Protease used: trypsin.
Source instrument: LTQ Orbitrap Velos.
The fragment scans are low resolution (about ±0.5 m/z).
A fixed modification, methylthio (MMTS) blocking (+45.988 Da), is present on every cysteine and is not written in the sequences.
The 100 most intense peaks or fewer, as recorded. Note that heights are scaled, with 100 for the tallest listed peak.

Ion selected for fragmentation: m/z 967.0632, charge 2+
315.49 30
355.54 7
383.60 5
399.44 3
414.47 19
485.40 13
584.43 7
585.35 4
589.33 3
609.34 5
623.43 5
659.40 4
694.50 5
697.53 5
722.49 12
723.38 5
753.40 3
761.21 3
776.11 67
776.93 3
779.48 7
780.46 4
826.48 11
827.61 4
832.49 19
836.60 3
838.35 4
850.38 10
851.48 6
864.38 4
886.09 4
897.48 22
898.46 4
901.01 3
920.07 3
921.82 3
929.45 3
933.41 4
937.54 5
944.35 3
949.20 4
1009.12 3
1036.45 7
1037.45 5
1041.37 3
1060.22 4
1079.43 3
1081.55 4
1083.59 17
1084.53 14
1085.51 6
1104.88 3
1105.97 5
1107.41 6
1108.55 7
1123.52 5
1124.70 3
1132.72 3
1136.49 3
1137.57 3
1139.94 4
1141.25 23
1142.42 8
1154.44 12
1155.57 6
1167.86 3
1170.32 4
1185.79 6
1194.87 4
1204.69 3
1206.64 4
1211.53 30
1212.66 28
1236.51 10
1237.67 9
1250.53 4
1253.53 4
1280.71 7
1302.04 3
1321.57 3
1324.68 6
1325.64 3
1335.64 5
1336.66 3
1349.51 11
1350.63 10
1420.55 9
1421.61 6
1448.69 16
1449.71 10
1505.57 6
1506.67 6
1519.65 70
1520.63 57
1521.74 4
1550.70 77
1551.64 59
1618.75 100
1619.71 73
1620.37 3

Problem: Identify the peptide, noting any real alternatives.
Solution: VVALPELGAWAELVAVPAK 0.99

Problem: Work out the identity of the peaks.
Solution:
* 485.40 = y5
* 584.43 = y6
* 609.34 = b6
* 697.53 = y7
* 722.49 = b7
* 723.38 = b7 M+1
* 761.21 = b8-H2O
* 776.11 = y15++
* 779.48 = b8
* 780.46 = b8 M+1
* 826.48 = y8
* 827.61 = y8 M+1
* 832.49 = y16++ or b9-H2O
* 850.38 = b9
* 851.48 = b9 M+1
* 897.48 = y9
* 898.46 = y9 M+1
* 1036.45 = b10
* 1037.45 = b10 M+1
* 1083.59 = y10
* 1084.53 = y10 M+1
* 1107.41 = b11
* 1136.49 = y11-H2O
* 1137.57 = y11-NH3
* 1154.44 = y11
* 1155.57 = y11 M+1
* 1211.53 = y12
* 1212.66 = y12 M+1
* 1236.51 = b12
* 1237.67 = b12 M+1
* 1324.68 = y13
* 1325.64 = y13 M+1
* 1349.51 = b13
* 1350.63 = b13 M+1
* 1448.69 = b14
* 1449.71 = b14 M+1
* 1519.65 = b15
* 1520.63 = b15 M+1
* 1550.70 = y15
* 1551.64 = y15 M+1
* 1618.75 = b16
* 1619.71 = b16 M+1

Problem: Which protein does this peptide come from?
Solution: Enoyl reductase (ER) domain-containing protein (BEMITA_LOCUS11031, A0A9P0F530), residues 120 to 138.

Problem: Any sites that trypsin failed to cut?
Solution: No missed cleavages.

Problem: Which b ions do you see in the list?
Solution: b6, b7, b8, b9, b10, b11, b12, b13, b14, b15 and b16.

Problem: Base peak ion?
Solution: That peak, m/z 1618.75, is b16: the first 16 residues (VVALPELGAWAELVAV), charge 1+.